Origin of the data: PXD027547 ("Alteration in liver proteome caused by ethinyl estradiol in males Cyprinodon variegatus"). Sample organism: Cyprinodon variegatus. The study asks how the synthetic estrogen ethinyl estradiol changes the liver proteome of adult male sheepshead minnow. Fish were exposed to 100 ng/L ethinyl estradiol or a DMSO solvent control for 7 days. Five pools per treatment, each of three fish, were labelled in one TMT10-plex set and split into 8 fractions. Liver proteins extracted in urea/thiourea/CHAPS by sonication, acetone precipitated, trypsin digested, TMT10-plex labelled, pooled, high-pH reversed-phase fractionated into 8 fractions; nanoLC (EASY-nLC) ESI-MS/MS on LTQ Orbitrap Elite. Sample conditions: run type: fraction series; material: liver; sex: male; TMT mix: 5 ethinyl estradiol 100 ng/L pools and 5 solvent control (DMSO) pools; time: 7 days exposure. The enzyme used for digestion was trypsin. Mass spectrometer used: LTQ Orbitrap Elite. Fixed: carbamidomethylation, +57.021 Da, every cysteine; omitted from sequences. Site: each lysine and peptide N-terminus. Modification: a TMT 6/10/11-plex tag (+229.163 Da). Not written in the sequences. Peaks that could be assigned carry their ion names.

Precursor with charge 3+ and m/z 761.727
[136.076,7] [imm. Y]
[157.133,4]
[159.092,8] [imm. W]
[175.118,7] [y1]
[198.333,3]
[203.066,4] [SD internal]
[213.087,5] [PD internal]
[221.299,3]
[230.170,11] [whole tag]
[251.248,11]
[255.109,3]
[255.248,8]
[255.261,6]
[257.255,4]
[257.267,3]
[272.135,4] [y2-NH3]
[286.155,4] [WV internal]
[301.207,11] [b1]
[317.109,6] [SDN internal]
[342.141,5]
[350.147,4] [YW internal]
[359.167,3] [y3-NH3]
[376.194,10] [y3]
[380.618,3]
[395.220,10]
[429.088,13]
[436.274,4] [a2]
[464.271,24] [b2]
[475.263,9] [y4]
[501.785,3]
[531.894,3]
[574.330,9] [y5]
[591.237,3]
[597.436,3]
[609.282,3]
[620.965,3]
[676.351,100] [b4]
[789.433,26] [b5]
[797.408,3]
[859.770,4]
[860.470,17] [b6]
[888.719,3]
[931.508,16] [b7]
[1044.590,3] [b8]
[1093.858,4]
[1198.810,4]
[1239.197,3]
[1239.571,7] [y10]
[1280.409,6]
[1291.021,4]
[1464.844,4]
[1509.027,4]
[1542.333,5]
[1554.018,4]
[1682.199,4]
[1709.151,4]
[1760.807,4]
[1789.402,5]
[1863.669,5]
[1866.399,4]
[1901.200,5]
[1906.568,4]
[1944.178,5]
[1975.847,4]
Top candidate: AYPDIAALSDNYWVVSNR (confidence 0.99)
Elemental formula: C101[13C]4H156N25[15N]O31; Bond coverage: 11 of 17; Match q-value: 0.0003; Neutral mass: 2282.159 Da